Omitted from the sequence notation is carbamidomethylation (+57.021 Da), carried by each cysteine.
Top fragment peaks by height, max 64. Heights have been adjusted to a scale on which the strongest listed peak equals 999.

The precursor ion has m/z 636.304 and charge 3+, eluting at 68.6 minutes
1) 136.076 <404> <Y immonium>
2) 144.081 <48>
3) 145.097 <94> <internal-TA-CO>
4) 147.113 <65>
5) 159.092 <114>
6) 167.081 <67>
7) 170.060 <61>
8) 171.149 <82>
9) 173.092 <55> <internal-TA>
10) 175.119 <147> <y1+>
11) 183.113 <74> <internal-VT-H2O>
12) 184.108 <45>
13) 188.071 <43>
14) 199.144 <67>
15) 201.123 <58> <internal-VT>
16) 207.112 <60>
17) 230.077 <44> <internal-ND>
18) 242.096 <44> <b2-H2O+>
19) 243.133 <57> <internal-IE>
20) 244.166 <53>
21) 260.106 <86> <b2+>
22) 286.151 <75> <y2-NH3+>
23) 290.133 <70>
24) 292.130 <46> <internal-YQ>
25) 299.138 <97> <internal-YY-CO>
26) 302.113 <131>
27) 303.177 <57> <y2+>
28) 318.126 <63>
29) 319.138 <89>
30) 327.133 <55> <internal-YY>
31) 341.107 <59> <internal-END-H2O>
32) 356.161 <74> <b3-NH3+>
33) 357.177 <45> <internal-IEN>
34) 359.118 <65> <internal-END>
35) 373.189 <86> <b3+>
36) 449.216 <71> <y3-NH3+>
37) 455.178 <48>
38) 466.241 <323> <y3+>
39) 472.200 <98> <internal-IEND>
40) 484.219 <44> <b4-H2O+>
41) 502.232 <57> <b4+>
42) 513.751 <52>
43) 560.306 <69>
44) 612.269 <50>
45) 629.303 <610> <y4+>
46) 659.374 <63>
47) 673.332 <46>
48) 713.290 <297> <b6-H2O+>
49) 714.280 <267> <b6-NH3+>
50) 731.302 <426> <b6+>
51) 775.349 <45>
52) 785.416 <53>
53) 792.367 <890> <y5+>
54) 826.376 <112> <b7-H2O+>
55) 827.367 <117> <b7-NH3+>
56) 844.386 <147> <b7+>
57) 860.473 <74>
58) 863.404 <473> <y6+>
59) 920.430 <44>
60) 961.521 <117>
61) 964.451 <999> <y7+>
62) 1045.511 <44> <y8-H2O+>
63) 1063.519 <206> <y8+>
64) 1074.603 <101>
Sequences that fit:
#1 QMIENDLVTAYYYQR: 0.99
Mods: none
Share of listed intensity explained: 79%
Bonds covered: 12 of 14
Source protein: Carboxy-processing protease (PBR_0012, D8DXI2)
Position in protein: 505-519
Taxon: Segatella baroniae

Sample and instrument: Sampled organism(s): Segatella baroniae B14. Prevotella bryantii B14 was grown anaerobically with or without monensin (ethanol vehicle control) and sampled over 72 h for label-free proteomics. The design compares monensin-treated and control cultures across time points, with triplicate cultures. Conditions of this sample: strain: B14; material: cells; medium: M2-B. Proteins were cut into peptides with trypsin. Instrument: Q Exactive HF, HCD.